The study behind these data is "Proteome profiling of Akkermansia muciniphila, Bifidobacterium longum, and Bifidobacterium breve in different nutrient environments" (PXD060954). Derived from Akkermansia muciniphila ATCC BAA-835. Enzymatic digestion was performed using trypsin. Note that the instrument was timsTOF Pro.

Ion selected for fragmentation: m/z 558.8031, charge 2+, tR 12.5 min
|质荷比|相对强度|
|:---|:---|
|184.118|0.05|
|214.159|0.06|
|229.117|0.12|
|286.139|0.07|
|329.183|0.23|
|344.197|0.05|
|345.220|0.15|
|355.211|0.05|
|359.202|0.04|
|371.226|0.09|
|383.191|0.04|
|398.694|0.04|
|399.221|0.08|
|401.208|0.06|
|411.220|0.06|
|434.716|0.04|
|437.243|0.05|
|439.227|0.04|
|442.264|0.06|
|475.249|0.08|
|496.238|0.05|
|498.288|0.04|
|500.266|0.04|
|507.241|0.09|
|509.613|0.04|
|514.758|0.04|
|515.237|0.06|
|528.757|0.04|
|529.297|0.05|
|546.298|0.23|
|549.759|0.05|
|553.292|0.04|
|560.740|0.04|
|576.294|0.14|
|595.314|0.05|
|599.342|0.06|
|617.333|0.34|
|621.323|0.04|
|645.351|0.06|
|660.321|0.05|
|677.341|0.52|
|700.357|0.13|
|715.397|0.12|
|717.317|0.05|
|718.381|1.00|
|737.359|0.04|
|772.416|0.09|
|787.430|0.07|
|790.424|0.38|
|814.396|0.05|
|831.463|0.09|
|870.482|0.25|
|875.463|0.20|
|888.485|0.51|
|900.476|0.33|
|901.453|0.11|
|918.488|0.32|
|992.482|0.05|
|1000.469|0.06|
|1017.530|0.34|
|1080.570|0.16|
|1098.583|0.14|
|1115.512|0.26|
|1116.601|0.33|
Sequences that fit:
  VEGITASNLGR	confident
PTMs: none
Error: -1.6 ppm
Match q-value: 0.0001
From protein: Uncharacterized protein (Amuc_0464, B2UNJ0)
Neutral mass: 1115.592 Da
Residues the ladder does not order: S7-N8, L9-R11
Annotation: b2 at 229.117; b3 at 286.139; y3 at 345.220; a4 at 371.226; b4 at 399.221; b5 at 500.266; y5 at 546.298; b6-H2O at 553.292; y6 at 617.333; y7 at 718.381; y8 at 831.463; y9-H2O at 870.482; y9 at 888.485; y10 at 1017.530; p at 1116.601